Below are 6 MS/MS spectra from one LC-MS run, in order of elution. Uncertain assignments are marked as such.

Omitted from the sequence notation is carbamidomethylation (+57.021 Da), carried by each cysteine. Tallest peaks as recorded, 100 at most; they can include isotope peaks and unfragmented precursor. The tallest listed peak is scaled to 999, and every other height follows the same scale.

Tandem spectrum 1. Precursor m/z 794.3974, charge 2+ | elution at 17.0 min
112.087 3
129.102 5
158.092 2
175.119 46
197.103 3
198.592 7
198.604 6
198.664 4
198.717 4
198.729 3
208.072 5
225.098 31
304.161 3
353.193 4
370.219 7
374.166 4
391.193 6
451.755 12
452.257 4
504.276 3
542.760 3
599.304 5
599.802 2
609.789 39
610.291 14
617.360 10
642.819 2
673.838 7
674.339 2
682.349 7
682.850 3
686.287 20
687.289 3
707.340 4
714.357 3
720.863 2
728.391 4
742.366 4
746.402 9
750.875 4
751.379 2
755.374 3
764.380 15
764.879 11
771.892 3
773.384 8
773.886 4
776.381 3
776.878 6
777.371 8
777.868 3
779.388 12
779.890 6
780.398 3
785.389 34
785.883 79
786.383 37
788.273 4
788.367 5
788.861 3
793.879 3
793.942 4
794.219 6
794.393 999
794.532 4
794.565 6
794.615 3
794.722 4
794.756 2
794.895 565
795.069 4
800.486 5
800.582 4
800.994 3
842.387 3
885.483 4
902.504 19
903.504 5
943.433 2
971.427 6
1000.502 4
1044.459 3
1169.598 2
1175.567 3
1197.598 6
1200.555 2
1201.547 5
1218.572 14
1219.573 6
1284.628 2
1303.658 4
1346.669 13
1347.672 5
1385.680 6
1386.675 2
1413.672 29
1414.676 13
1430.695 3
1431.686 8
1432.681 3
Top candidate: SHKW[+31.9898]DRELISER (prob. 90%)
Annotation: prec(2+) at 794.393, prec-NH3(2+) at 785.883, y1 at 175.119, y9-NH3(2+) at 609.789, prec-NH3(2+)+i at 786.383, prec-H2O(2+) at 785.389, b2 at 225.098, b11 at 1413.672, b5 at 686.287, y7 at 902.504, y9-NH3(2+)+i at 610.291, y9-NH3 at 1218.572, b11+i at 1414.676, y10-NH3 at 1346.669, y7(2+) at 451.755, y5 at 617.360, y6 at 746.402, y10(2+) at 682.349, y10-NH3(2+) at 673.838, a11 at 1385.680, b7 at 971.427, y3 at 391.193, y9-NH3+i at 1219.573, b9 at 1197.598, y7+i at 903.504, b9(2+) at 599.304, y10-NH3+i at 1347.672, b3 at 353.193, b11(2+) at 707.340, y3-NH3 at 374.166, y11-NH3(2+) at 742.366, y7-NH3 at 885.483, y8-NH3 at 1000.502, y6-H2O at 728.391, y11(2+) at 750.875, y7(2+)+i at 452.257, b6 at 842.387, y4 at 504.276, R-NH3 immonium at 112.087, a2 at 197.103, y10(2+)+i at 682.850, b5+i at 687.289, b8(2+) at 542.760, y2 at 304.161, a9 at 1169.598, y11(2+)+i at 751.379, y10-NH3(2+)+i at 674.339, a7 at 943.433, b9(2+)+i at 599.802, a11+i at 1386.675, b10(2+) at 642.819, b10 at 1284.628, y1-NH3 at 158.092

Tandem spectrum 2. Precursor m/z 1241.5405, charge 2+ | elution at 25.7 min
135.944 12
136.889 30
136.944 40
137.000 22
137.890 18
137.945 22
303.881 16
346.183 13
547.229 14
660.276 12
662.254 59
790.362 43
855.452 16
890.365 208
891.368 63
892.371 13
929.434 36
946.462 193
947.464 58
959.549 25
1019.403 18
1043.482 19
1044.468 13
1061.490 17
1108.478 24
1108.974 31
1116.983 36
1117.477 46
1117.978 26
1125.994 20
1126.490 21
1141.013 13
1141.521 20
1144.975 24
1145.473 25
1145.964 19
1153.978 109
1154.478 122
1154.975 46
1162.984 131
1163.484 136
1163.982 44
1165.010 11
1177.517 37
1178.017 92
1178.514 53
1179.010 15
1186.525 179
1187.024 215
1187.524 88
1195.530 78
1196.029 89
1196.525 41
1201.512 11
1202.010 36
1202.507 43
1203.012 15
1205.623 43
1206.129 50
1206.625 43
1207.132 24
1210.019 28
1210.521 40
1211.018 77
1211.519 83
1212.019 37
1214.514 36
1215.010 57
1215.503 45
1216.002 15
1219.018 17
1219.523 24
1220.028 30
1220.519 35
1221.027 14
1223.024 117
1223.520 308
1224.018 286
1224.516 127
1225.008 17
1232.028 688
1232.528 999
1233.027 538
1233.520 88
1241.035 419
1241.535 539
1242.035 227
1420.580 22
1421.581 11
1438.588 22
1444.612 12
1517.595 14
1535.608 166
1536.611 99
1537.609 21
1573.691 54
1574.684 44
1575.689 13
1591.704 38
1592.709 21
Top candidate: TECRDIDECLQN[+0.9840]GRICNNGR at M+1 (prob. 90%)
Annotation: prec-H2O(2+)+i at 1232.528, prec-H2O(2+) at 1232.028, prec(2+)+i at 1241.535, prec-H2O(2+)+2i at 1233.027, prec(2+) at 1241.035, prec(2+)+2i at 1242.035, b7 at 890.365, y8 at 946.462, b12 at 1535.608, b19(2+)+i at 1154.478, b19(2+) at 1153.978, b12+i at 1536.611, prec-H2O(2+)+3i at 1233.520, b7+i at 891.368, b5 at 662.254, y8+i at 947.464, y13-H2O at 1573.691, b19(2+)+2i at 1154.975, y18-H2O(2+)+i at 1117.477, y13-H2O+i at 1574.684, y13 at 1591.704, y8-NH3 at 929.434, y18-H2O(2+) at 1116.983, y18-H2O(2+)+2i at 1117.978, b19-H2O(2+)+i at 1145.473, b19-H2O(2+) at 1144.975, b11 at 1420.580, y13+i at 1592.709, y18(2+)+i at 1126.490, b12+2i at 1537.609, y18(2+) at 1125.994, b19-H2O(2+)+2i at 1145.964, b8 at 1019.403, y9 at 1061.490, b4 at 547.229, b12-H2O at 1517.595, b7+2i at 892.371, y3 at 346.183, y13-H2O+2i at 1575.689, y9-NH3 at 1044.468, b11+i at 1421.581

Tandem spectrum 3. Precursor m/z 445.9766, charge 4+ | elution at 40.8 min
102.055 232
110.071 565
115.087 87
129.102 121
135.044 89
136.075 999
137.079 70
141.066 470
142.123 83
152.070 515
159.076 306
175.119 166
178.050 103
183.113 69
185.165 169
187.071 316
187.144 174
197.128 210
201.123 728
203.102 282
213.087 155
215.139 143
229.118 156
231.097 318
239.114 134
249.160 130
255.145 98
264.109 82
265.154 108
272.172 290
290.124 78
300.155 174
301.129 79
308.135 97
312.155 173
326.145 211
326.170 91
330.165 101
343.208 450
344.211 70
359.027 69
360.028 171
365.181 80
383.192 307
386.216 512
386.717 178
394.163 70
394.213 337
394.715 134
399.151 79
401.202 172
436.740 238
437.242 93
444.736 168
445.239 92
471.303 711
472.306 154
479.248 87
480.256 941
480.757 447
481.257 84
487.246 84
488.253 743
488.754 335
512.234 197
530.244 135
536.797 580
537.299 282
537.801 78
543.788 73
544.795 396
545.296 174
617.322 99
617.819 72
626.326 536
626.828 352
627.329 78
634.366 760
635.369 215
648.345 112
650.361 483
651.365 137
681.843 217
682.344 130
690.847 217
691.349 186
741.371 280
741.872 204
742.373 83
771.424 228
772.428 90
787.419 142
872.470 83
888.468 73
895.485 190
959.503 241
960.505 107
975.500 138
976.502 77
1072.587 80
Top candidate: ADLTEYLSTH[+15.9949]YKAPR (prob. 30%)
Annotation: Y immonium at 136.075, y5 at 634.366, y8(2+) at 488.253, int. LS at 201.123, y4 at 471.303, H immonium at 110.071, y10(2+) at 626.326, y3 at 343.208, y9(2+) at 544.795, y10(2+)+i at 626.828, y6(2+) at 394.213, y8(2+)+i at 488.754, int. TE at 231.097, b2 at 187.071, b4-H2O at 383.192, a2 at 159.076, y2 at 272.172, int. TE-CO at 203.102, y12(2+) at 741.371, E immonium at 102.055, y11-H2O(2+) at 681.843, y11(2+) at 690.847, y5+i at 635.369, int. LT-H2O at 197.128, y12(2+)+i at 741.872, b5-H2O at 512.234, y11(2+)+i at 691.349, b3 at 300.155, int. LT-CO at 187.144, y9(2+)+i at 545.296, int. DLT-H2O at 312.155, b4 at 401.202, y1 at 175.119, int. DL at 229.118, int. TE-H2O at 213.087, y4+i at 472.306, int. LT at 215.139, y6 at 787.419, y8 at 975.500, b5 at 530.244, y6(2+)+i at 394.715, y11-H2O(2+)+i at 682.344, int. DLT at 330.165, y10-H2O(2+) at 617.322, y2-NH3 at 255.145, y8-H2O(2+) at 479.248, y12(2+)+2i at 742.373, y10(2+)+2i at 627.329, y8+i at 976.502, y7 at 888.468, y10-H2O(2+)+i at 617.819, int. TEY at 394.163, y3+i at 344.211, Y immonium+i at 137.079, int. LS-H2O at 183.113

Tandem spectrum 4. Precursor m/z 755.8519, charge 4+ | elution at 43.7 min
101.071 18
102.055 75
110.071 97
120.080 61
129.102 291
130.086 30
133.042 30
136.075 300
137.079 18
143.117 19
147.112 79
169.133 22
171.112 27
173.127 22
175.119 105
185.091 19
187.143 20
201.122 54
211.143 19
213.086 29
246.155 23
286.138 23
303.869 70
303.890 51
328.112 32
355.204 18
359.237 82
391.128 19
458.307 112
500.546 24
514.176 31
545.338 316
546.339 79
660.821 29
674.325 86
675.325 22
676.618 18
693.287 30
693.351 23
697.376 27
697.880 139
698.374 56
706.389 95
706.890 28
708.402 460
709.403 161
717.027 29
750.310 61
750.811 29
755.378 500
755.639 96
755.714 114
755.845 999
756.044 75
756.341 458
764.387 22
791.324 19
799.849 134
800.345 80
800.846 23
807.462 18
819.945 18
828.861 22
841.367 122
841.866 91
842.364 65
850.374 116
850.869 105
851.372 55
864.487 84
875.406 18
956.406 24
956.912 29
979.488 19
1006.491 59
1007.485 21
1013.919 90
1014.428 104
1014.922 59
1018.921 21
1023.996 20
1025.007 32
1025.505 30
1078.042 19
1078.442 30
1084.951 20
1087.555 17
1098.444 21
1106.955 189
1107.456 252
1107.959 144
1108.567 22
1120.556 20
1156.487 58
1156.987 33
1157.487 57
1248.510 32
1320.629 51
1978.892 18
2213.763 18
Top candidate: NDGRCHYMTIHNVTPDDEGVYSVIAR at M+1 (prob. 99%)
Annotation: y6 at 708.402, y5 at 545.338, Y immonium at 136.075, b19(2+)+i at 1107.456, b19(2+) at 1106.955, y6+i at 709.403, b19(2+)+2i at 1107.959, b13(2+) at 799.849, b14-H2O(2+) at 841.367, b14(2+) at 850.374, y4 at 458.307, y1 at 175.119, b14(2+)+i at 850.869, b17(2+)+i at 1014.428, H immonium at 110.071, b14-H2O(2+)+i at 841.866, b17(2+) at 1013.919, y8 at 864.487, y3 at 359.237, b13(2+)+i at 800.345, y5+i at 546.339, E immonium at 102.055, b14-H2O(2+)+2i at 842.364, b12(2+) at 750.310, b17(2+)+2i at 1014.922, b20(2+) at 1156.487, b20(2+)+2i at 1157.487, b14(2+)+2i at 851.372, int. VT at 201.122, y12 at 1320.629, b20(2+)+i at 1156.987, int. PDD at 328.112, b10 at 1248.510, int. PDDEG at 514.176, C(cam) immonium at 133.042, b11(2+) at 693.287, b18(2+) at 1078.442, y12(2+) at 660.821, b12(2+)+i at 750.811, int. PD at 213.086, b16(2+)+i at 956.912, b16(2+) at 956.406, b12(3+) at 500.546, b13(2+)+2i at 800.846, y2 at 246.155, int. EGV at 286.138, y10 at 1108.567, int. VT-CO at 173.127, b19-NH3(2+) at 1098.444, b13-NH3(2+) at 791.324, int. PD-CO at 185.091, y7 at 807.462, Y immonium+i at 137.079

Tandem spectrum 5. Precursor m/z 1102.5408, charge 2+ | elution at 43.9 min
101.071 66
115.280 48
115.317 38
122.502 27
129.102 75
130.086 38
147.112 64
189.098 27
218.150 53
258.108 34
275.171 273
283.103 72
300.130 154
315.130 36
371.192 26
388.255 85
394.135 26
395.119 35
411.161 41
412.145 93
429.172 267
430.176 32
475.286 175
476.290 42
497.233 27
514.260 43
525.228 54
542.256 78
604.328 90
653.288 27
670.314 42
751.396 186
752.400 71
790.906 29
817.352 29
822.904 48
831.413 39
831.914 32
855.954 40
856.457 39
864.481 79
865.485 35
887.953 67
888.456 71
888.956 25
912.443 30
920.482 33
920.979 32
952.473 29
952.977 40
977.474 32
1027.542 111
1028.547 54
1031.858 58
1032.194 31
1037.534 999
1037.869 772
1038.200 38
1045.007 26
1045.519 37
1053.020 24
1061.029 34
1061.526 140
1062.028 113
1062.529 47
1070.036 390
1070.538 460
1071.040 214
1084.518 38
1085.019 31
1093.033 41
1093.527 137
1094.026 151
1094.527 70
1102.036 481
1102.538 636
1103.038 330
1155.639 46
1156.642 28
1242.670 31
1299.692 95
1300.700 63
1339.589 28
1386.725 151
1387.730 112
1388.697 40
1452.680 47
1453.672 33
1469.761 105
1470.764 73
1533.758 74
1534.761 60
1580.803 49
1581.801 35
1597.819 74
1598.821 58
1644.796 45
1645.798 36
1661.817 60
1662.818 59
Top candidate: NGQEIQM[+15.9949]SGSKYIFESIGAK at M+1 (prob. 99%)
Annotation: prec(2+)+i at 1102.538, prec(2+) at 1102.036, prec-CH4SO(2+)+i at 1070.538, prec-CH4SO(2+) at 1070.036, prec(2+)+2i at 1103.038, y3 at 275.171, b4 at 429.172, prec-CH4SO(2+)+2i at 1071.040, y7 at 751.396, y5 at 475.286, b3 at 300.130, prec-NH3(2+)+i at 1094.026, y13 at 1386.725, prec-NH3(2+) at 1093.527, y13+i at 1387.730, y9 at 1027.542, y14-CH4SO at 1469.761, y12 at 1299.692, b4-NH3 at 412.145, y6 at 604.328, y4 at 388.255, y8 at 864.481, b5 at 542.256, y1-H2O at 129.102, y15-CH4SO at 1597.819, y14 at 1533.758, y14-CH4SO+i at 1470.764, b3-NH3 at 283.103, y16(2+)+i at 888.456, y7+i at 752.400, prec-NH3(2+)+2i at 1094.527, y16(2+) at 887.953, Q immonium at 101.071, y1 at 147.112, y12+i at 1300.700, y15 at 1661.817, y14+i at 1534.761, y15+i at 1662.818, y15-CH4SO+i at 1598.821, y9+i at 1028.547, b5-NH3 at 525.228, y2 at 218.150, y15-NH3(2+) at 822.904, b13 at 1452.680, y10 at 1155.639, y15-NH3 at 1644.796, a5 at 514.260, y5+i at 476.290, b6 at 670.314, b4-H2O at 411.161, prec-H2O(2+) at 1093.033, y16-CH4SO(2+) at 855.954, y17(2+)+i at 952.977, y16-CH4SO(2+)+i at 856.457, y15(2+) at 831.413, y1-NH3 at 130.086, int. GQE at 315.130, y15-NH3+i at 1645.798, y8+i at 865.485, int. QE at 258.108, b13+i at 1453.672, y17-CH4SO(2+) at 920.482, y15(2+)+i at 831.914, b4+i at 430.176, y17-CH4SO(2+)+i at 920.979, y11 at 1242.670, y17(2+) at 952.473, b7 at 817.352, b12 at 1339.589, y10+i at 1156.642, b6-NH3 at 653.288, y19(2+) at 1045.007, int. QEI at 371.192, y16(2+)+2i at 888.956

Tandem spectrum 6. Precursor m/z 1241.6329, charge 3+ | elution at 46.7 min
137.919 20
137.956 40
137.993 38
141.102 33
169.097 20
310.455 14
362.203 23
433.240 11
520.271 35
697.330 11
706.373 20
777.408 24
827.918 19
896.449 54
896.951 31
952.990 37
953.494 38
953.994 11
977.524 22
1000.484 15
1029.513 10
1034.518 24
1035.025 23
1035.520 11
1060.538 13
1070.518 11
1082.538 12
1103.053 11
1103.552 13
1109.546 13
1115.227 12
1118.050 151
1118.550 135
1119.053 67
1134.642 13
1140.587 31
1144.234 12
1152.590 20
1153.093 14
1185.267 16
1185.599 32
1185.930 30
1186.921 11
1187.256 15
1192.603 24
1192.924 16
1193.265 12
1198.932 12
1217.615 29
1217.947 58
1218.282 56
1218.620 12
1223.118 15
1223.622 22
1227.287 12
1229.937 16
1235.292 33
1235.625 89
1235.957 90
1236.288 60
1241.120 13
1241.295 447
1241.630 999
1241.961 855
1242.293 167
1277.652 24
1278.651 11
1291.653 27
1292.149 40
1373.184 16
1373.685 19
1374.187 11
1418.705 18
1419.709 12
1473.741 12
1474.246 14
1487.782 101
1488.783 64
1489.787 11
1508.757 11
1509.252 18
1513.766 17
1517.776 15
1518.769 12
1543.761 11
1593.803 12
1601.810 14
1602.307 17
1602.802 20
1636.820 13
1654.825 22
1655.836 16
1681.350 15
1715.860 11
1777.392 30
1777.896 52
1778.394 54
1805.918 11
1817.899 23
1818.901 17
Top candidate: APPGCLTPERIPEVHHISQDPLHYSIASVSASQK at M+1 (prob. 99%)
Annotation: prec(3+)+i at 1241.630, prec(3+)+2i at 1241.961, prec(3+) at 1241.295, prec(3+)+3i at 1242.293, b20(2+) at 1118.050, b20(2+)+i at 1118.550, y14 at 1487.782, prec-NH3(3+)+i at 1235.957, prec-NH3(3+) at 1235.625, b20(2+)+2i at 1119.053, y14+i at 1488.783, prec-NH3(3+)+2i at 1236.288, y33(3+)+i at 1217.947, y33(3+)+2i at 1218.282, b16(2+) at 896.449, y32(2+)+2i at 1778.394, y32(2+)+i at 1777.896, b23(2+)+i at 1292.149, b17(2+)+i at 953.494, b17(2+) at 952.990, y5 at 520.271, a2 at 141.102, prec-H2O(3+) at 1235.292, y32(3+)+i at 1185.599, b16(2+)+i at 896.951, y11 at 1140.587, y32(2+) at 1777.392, y32(3+)+2i at 1185.930, y33(3+) at 1217.615, b23(2+) at 1291.653, y19(2+) at 1034.518, b11 at 1192.603, y8 at 777.408, y12 at 1277.652, y19(2+)+i at 1035.025, y17 at 1817.899, y3 at 362.203, b15 at 1654.825, y10 at 977.524, b22(2+)+i at 1223.622, b2 at 169.097, b29(2+)+2i at 1602.802, y21(2+) at 1152.590, y7 at 706.373, b24(2+)+i at 1373.685, b15(2+) at 827.918, b27(2+)+i at 1509.252, b13 at 1418.705, y17+i at 1818.901, b29(2+)+i at 1602.307, y32(3+) at 1185.267, b24(2+) at 1373.184, b15+i at 1655.836, b14 at 1517.776, b22(2+) at 1223.118, y21(2+)+i at 1153.093, b29(2+) at 1601.810, b15-H2O at 1636.820, y20(2+)+i at 1103.552, b19(2+) at 1060.538, b20-NH3(2+) at 1109.546, b14+i at 1518.769, y33(3+)+3i at 1218.620, b13+i at 1419.709, y20(2+) at 1103.053, a14 at 1489.787, y19(2+)+2i at 1035.520, y4 at 433.240, b27(2+) at 1508.757, b24(2+)+2i at 1374.187, b7 at 697.330, y12+i at 1278.651, b17(2+)+2i at 953.994, b28-NH3(2+) at 1543.761

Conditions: Organism: Homo sapiens. Recorded for this sample: material: right atrium biopsy; clinical group: mitral valve regurgitation; fraction: 4. Proteins were cut into peptides with trypsin. The mass spectrometer used was Q Exactive, with HCD as the fragmentation method.